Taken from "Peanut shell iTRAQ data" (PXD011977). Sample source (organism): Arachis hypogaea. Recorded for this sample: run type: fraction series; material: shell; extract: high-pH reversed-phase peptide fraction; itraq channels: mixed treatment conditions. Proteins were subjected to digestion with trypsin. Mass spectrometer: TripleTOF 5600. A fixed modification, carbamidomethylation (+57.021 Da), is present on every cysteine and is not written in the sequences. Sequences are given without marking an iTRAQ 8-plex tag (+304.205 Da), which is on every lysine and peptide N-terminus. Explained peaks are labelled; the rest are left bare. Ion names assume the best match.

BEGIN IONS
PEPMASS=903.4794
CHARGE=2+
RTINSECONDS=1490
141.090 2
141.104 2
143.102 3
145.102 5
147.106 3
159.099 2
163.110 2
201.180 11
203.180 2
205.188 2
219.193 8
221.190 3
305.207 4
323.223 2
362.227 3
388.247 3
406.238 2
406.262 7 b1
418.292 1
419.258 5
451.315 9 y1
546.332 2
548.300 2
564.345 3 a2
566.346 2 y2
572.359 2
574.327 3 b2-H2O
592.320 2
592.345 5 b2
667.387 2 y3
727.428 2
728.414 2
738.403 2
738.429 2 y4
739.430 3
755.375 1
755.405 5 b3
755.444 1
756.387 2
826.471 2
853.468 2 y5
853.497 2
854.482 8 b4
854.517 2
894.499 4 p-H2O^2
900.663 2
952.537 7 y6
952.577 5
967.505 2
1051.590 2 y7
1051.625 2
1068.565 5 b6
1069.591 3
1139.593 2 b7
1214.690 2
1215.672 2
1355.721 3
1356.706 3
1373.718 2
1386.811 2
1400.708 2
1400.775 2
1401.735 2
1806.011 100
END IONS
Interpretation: TWYVVDATDK (confident)
Modified residues: only the fixed ones; Chemical formula: C69[13C]14H128N18[15N]2O24; Calculated mass: 1804.9821 Da; Cleavages seen: 9 of 9; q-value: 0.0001; Observed mass: 1804.944 Da